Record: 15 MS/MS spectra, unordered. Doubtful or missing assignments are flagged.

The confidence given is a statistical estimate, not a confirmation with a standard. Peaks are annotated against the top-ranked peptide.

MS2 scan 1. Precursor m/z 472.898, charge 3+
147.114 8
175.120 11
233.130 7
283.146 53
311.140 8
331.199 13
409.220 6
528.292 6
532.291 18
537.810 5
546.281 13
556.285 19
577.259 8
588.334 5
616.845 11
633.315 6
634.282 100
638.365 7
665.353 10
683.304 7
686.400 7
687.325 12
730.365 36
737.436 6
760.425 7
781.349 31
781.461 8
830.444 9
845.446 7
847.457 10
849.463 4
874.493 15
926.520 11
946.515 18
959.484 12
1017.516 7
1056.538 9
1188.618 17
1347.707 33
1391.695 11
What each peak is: 175.120 y1 +R | 409.220 y3 +FS | 546.281 y4 +H | 633.315 y5 +S | 730.365 y6 +P | 556.285 b5 | 687.325 b6 +M | 528.292 a5
Match: QRN(deam)GVMPSHFSR
Probability correct: 98%
Not ruled out: none close
Elemental formula: C59H93N21O18S; Protein match: Small ribosomal subunit protein eS19 (RPS19, P39019)

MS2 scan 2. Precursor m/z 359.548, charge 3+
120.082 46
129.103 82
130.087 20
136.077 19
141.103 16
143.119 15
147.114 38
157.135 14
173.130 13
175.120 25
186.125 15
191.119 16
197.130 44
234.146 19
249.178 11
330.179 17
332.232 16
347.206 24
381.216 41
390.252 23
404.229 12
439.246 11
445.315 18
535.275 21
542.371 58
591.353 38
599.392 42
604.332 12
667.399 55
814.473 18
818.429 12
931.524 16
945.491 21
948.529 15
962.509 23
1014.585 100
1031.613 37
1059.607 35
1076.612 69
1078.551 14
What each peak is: 147.114 y1 +K | 332.232 y2 +K(cam) | 445.315 y3 +L | 542.371 y4 +P | 599.392 y5 +G | 439.246 y7++ +FM | 948.529 y8 +A | 347.206 b3 +KAF | 535.275 b5 +MG | 129.103 y1-H2O | 130.087 y1-NH3 | 931.524 y8-NH3 | 330.179 b3-NH3 | 120.082 imm F
Match: KAFMGPLK(cam)K
Probability correct: 90%
Not ruled out: none close
Elemental formula: C50H85N13O11S; Protein match: Large ribosomal subunit protein uL3 (RPL3, P39023)

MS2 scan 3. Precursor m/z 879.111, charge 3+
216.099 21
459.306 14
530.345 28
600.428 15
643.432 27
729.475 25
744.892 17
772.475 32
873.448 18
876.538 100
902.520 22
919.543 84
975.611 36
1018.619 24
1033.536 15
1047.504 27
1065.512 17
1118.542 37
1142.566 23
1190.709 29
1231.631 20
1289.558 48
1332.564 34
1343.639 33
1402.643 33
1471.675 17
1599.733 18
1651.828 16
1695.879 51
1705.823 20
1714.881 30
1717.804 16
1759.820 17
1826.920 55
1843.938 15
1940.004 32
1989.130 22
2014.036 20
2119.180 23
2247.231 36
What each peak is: 459.306 y3 +LK(carb)R | 530.345 y4 +A | 643.432 y5 +I | 772.475 y6 +E | 919.543 y7 +F | 1018.619 y8 +V | 1289.558 b11 | 1402.643 b12 +I | 902.520 y7-NH3 | 1471.675 b13-H2O | 1599.733 b14-H2O | 873.448 parent-NH3+++
Match: ESEEENLNKSEISQVFEIALK(carb)R
Probability correct: 40%
Not ruled out: none close

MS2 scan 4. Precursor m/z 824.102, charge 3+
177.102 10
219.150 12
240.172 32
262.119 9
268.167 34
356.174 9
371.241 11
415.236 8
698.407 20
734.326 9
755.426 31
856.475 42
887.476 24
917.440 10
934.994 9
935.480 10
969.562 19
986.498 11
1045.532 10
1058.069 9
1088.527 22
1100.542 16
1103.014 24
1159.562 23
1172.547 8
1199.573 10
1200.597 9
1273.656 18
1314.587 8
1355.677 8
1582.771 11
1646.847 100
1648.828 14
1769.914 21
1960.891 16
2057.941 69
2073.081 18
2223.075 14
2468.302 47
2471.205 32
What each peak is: 371.241 y3 +PVR | 698.407 y6 +PVM | 755.426 y7 +G | 856.475 y8 +T | 969.562 y9 +L | 1088.527 b10 | 935.480 b18++ | 1355.677 b13-H2O
Match: KGDSSAEELK(carb)LATQLTGPVMPVR
Probability correct: 30%
Not ruled out: K(carb)GDSSAEELKLATQLTGPVMPVR (confidence 10%)

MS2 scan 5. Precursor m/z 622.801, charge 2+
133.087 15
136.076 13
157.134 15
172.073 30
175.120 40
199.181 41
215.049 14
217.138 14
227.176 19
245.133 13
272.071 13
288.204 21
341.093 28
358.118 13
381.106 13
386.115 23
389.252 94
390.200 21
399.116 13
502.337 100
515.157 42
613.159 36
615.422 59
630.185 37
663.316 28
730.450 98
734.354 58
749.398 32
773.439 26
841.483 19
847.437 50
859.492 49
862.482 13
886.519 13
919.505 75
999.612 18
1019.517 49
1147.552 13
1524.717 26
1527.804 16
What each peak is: nothing assigned
Match: no confident match

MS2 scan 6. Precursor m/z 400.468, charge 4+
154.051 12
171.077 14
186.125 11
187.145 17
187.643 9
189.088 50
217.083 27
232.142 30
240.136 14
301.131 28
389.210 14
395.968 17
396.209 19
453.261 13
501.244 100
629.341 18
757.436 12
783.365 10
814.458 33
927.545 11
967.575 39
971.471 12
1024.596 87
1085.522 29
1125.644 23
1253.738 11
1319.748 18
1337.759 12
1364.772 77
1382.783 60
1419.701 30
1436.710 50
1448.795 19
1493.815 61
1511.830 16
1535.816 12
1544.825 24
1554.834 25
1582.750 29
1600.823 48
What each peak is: 232.142 y2 +GR | 501.244 y5 +PGD | 629.341 y6 +K | 814.458 y7 +K(cam) | 927.545 y8 +I | 1024.596 y9 +P | 1125.644 y10 +T | 1253.738 y11 +K | 1382.783 y12 +E | 1511.830 y13 +E | 217.083 b2 +SE | 1364.772 y12-H2O | 1493.815 y13-H2O | 189.088 a2 | 395.968 parent-H2O++++
Match: SEEKTPIK(cam)KPGDGR
Probability correct: 65%
Not ruled out: SEEK(cam)TPIKKPGDGR (confidence 5%)

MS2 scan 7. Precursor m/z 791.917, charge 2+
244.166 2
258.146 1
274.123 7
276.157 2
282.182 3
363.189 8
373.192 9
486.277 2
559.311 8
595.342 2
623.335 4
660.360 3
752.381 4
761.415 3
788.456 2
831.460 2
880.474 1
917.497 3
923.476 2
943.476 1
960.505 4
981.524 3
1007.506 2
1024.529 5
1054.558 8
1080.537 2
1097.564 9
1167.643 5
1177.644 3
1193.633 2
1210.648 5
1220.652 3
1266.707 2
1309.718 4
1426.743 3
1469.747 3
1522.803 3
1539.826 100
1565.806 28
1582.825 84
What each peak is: 276.157 y2 +EK | 363.189 y3 +S | 559.311 y5 +PV | 660.360 y6 +T | 831.460 y7 +K(carb) | 960.505 y8 +E | 1097.564 y9 +H | 1210.648 y10 +L | 1309.718 y11 +V | 1469.747 y12 +C(cam) | 274.123 b2 +LC(cam) | 373.192 b3 +V | 486.277 b4 +L | 623.335 b5 +H | 752.381 b6 +E | 923.476 b7 +K(carb) | 1024.529 b8 +T | 1220.652 b10 +PV | 258.146 y2-H2O | 943.476 y8-NH3 | 1080.537 y9-NH3 | 1007.506 b8-NH3 | 595.342 a5 | 1582.825 parent
Match: LC(cam)VLHEK(carb)TPVSEK
Probability correct: 90%
Not ruled out: none close
Elemental formula: C68H115N19O22S; Protein match: Albumin (ALB, P02769)

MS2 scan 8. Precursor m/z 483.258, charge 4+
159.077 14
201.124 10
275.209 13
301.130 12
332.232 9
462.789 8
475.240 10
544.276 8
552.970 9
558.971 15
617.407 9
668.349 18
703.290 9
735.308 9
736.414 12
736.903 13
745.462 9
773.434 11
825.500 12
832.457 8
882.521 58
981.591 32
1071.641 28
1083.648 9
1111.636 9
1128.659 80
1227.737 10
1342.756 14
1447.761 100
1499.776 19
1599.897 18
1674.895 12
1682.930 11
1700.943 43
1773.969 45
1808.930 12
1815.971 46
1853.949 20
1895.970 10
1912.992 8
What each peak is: 332.232 y2 +K(cam)K | 617.407 y5 +TAI | 745.462 y6 +Q | 882.521 y7 +H | 981.591 y8 +V | 1128.659 y9 +F | 1227.737 y10 +V | 1342.756 y11 +D | 1599.897 y13 +KE | 1700.943 y14 +T | 1815.971 y15 +D | 703.290 b6 | 1111.636 y9-NH3 | 1682.930 y14-H2O
Match: NDTKEDVFVHQTAIK(cam)K
Probability correct: 60%
Not ruled out: NDTKEDVFVHQTAIKK(cam) (confidence 5%)

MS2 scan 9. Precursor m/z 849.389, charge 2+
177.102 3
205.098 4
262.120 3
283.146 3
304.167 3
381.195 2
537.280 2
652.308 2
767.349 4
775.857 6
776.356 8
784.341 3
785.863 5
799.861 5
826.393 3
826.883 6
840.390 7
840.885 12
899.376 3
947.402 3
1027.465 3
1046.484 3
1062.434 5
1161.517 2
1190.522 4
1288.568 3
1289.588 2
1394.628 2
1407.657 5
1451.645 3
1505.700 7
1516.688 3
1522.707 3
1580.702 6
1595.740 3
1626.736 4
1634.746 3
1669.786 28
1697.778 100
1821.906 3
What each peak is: nothing assigned
Match: not identified

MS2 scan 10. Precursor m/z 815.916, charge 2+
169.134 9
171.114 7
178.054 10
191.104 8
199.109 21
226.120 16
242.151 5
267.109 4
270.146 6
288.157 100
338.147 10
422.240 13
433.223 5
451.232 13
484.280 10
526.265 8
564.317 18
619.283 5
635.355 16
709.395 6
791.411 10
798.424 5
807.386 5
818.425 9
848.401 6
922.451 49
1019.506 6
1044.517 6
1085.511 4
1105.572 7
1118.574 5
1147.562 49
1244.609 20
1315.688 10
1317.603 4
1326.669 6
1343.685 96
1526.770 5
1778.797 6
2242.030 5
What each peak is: 191.104 y2 +TA | 288.157 y3 +P | 484.280 y5 +PV | 709.395 y7 +PQ | 1105.572 y11 | 526.265 b5 | 791.411 b8 +PPA | 922.451 b9 +M | 1019.506 b10 +P | 1147.562 b11 +Q | 1244.609 b12 +P | 1343.685 b13 +V | 270.146 y3-H2O | 226.120 b3-NH3 | 1326.669 b13-NH3 | 1315.688 a13 | 171.114 int PT-CO | 199.109 int PT | 422.240 int PQPV
Match: GGKPE(cam)PPAMPQPVPTA
Probability correct: 30%
Not ruled out: (cam)-GGKPEPPAMPQPVPTA (confidence 20%); GGK(cam)PEPPAMPQPVPTA (confidence 15%)

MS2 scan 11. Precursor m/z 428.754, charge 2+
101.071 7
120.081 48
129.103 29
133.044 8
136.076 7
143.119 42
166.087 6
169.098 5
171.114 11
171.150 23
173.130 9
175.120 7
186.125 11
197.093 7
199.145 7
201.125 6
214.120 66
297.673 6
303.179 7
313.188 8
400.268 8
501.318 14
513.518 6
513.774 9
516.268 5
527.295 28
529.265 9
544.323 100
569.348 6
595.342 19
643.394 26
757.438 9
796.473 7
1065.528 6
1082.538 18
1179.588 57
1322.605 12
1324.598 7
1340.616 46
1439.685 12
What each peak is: 175.120 y1 +R | 544.323 y4 +PK(carb)T | 643.394 y5 +V | 757.438 y6 +N | 214.120 b2 +VN | 313.188 b3 +V | 527.295 y4-NH3 | 197.093 b2-NH3 | 186.125 a2
Match: VNVPK(carb)TR
Probability correct: 85%
Not ruled out: none close
Elemental formula: C36H65N13O11

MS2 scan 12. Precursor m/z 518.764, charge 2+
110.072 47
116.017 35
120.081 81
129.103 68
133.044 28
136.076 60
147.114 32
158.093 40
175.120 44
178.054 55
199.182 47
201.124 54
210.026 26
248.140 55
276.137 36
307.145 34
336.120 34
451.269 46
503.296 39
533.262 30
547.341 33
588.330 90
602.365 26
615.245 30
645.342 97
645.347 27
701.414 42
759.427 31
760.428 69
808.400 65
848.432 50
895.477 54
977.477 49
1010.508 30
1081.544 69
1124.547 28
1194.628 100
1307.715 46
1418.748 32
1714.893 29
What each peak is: 175.120 y1 +R | 451.269 y3 +YI | 588.330 y4 +H | 701.414 y5 +L | 336.120 b2 +(cam)-DY | 158.093 y1-NH3 | 110.072 imm H | 136.076 imm Y
Match: (cam)-DYLHYIR
Probability correct: 30%
Not ruled out: D(cam)YLHYIR (confidence 20%)

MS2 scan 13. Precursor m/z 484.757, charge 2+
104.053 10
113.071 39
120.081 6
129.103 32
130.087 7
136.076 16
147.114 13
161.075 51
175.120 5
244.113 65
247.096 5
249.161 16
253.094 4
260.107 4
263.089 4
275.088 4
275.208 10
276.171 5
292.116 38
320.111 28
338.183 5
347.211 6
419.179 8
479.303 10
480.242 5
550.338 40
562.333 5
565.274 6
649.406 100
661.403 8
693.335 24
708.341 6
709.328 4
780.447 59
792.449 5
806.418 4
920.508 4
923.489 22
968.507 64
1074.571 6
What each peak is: 147.114 y1 +K | 275.208 y2 +K | 479.303 y4 +GF | 550.338 y5 +A | 649.406 y6 +V | 780.447 y7 +M | 320.111 b2 +(cam)-MM | 419.179 b3 +V | 129.103 y1-H2O | 130.087 y1-NH3 | 161.075 a1 | 292.116 a2 | 968.507 parent | 276.171 int FK | 104.053 imm M | 120.081 imm F
Match: (cam)-MMVAGFKK
Probability correct: 55%
Not ruled out: M(cam)MVAGFKK (confidence 35%)
Protein match: Heterogeneous nuclear ribonucleoprotein U (HNRNPU, Q00839)

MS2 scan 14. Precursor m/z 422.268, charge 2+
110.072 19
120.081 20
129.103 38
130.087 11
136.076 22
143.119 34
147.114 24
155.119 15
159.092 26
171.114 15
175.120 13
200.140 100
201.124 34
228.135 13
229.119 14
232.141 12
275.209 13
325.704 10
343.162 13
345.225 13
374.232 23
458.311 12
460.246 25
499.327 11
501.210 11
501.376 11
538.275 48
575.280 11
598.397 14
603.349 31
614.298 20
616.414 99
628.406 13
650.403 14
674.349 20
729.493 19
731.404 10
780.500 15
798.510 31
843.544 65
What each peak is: 147.114 y1 +K | 275.209 y2 +K | 501.376 y4 +LL | 729.493 y6 +ID | 228.135 b2 +(cam)-GI | 343.162 b3 +D | 129.103 y1-H2O | 130.087 y1-NH3 | 598.397 y5-H2O | 200.140 a2
Match: (cam)-GIDLLKK
Probability correct: 75%
Not ruled out: none close

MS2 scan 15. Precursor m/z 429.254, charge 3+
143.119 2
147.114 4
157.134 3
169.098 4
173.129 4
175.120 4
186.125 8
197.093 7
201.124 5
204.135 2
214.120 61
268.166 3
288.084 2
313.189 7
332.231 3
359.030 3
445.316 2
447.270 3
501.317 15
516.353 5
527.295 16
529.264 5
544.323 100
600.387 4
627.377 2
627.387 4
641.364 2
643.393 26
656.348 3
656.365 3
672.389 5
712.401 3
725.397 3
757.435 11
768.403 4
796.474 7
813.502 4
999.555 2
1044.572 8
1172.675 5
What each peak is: 147.114 y1 +K | 332.231 y2 +K(cam) | 445.316 y3 +I | 516.353 y4 +A | 1044.572 y9 | 1172.675 y10 +K | 529.264 b5 | 627.387 y5-NH3
Match: LKGDDLQAIK(cam)K
Probability correct: 30%
Not ruled out: LKGDDLQAIKK(cam) (confidence 10%)

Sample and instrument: Origin (species): Homo sapiens. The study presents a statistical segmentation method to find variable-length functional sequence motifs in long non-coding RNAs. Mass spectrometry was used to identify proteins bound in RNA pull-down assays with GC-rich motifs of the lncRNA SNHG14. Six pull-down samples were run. Protease: trypsin. Acquired on Orbitrap Exploris 480. Processing: isotope clusters collapsed and converted to charge 1; other peaks left as measured.